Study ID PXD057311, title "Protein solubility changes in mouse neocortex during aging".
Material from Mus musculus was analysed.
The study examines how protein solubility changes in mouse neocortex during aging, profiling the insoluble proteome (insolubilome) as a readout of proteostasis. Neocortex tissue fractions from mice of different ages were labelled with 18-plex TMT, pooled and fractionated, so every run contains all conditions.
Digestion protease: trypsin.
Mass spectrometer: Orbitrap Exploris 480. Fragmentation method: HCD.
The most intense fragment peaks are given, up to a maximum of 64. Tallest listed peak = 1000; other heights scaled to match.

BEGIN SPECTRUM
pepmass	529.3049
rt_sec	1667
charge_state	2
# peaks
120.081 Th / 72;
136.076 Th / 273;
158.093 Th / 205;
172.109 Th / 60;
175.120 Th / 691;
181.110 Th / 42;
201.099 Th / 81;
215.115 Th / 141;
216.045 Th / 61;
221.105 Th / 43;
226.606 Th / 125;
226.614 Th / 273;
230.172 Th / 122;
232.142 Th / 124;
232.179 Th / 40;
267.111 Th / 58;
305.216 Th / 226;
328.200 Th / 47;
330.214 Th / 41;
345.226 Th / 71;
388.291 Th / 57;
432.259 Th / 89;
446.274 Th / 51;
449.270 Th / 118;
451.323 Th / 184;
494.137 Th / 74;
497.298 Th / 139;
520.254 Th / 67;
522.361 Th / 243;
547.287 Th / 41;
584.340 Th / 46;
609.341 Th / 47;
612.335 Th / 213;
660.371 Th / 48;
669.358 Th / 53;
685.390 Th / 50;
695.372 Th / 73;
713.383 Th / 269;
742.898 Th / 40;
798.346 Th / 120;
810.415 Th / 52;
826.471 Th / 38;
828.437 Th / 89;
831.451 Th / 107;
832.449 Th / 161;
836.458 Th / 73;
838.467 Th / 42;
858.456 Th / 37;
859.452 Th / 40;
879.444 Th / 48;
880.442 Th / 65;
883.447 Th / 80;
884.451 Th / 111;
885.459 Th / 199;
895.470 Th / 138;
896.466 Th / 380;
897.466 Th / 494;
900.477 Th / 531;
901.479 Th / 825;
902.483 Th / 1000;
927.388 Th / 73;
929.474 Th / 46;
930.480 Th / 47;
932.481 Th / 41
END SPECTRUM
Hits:
1. [TMTpro]-GSYTIGR | medium, 75%
2. [TMTpro]-GSYTLGR | very low, 20%
The sequence fits with Ile and with Leu.
Neutral mass: 1056.595 Da
Marked peaks (top candidate): {"y1+": 175.120, "y2+": 232.142, "y3+": 345.226, "y4+": 446.274, "y5+": 609.341, "b2+": 449.270, "b3+": 612.335, "b4+": 713.383, "b5+": 826.471, "y1-NH3+": 158.093, "y2-NH3+": 215.115, "y3-NH3+": 328.200, "b4-H2O+": 695.372, "a3+": 584.340, "a4+": 685.390, "immonium Y": 136.076, "intact tag": 305.216}